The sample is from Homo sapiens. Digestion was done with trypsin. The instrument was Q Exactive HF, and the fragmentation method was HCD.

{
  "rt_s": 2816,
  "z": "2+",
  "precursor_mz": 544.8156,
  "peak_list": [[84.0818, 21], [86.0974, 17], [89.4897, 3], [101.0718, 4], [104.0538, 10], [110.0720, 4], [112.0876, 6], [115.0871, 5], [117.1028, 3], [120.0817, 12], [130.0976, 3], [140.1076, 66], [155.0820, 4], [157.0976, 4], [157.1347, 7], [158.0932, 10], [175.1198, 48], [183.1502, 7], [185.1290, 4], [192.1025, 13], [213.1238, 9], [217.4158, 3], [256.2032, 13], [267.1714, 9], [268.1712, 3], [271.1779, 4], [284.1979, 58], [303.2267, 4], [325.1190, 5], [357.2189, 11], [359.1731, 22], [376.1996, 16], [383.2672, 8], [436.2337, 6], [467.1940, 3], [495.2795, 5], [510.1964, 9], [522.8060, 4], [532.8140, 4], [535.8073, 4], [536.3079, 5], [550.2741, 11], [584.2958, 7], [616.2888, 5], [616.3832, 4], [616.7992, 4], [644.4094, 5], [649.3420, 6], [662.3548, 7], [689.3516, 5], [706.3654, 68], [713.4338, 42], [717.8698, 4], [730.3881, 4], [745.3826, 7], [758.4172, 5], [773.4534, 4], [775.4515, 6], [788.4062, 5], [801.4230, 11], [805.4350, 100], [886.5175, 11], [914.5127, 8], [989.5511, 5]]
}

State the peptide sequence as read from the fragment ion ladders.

A neutral mass of 1087.617 Da follows from the precursor at m/z 544.8156 with charge 2+.

y series | from C-terminus | start H2O + H+ (19.018):
y1 175.1198: +156.1020 = R
y 436.2337: +261.1139 = maybe F + N; order not shown
y 550.2741: +114.0404 = N
y 649.3420: +99.0679 = V
y 706.3654: +57.0234 = G
y 805.4350: +99.0696 = V
y 989.5511: +184.1161 = maybe A + L/I; order not shown
MH+ minus the last y ion: 99.07 = V

b series, N-terminal residue first, counted from a proton (1.007):
b 284.1979: +283.1906 = a gap (residues unknown)
b 383.2672: +99.0693 = V
b 914.5127: +531.2455 = a gap (residues unknown)
Delta mass, final b ion to full peptide (MH+ minus water): 156.10 = R

Combined: V(184.1161 Da)VGVN(261.1139 Da)R. These steps give only the mass of each gap.

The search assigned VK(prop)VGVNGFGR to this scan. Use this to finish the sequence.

184.1161 = K(prop) (calculated 184.121)
261.1139 = GFG (calculated 261.111)
Peptide mass: 1087.614 Da (calculated).

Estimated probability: 0.90
Matched peaks: y(1) = 175.1198, y(4) = 436.2337, y(5) = 550.2741, y(6) = 649.3420, y(7) = 706.3654, y(8) = 805.4350, y(9) = 989.5511, y(9)++ = 495.2795, b(2) = 284.1979, b(3) = 383.2672, b(9) = 914.5127, y(1)-NH3 = 158.0932, y(8)-NH3 = 788.4062, b(2)-NH3 = 267.1714, a(2) = 256.2032, a(9) = 886.5175, precursor-H2O++ = 535.8073, precursor-NH3++ = 536.3079, int VG = 157.0976, imm(R-NH3) = 112.0876, imm(F) = 120.0817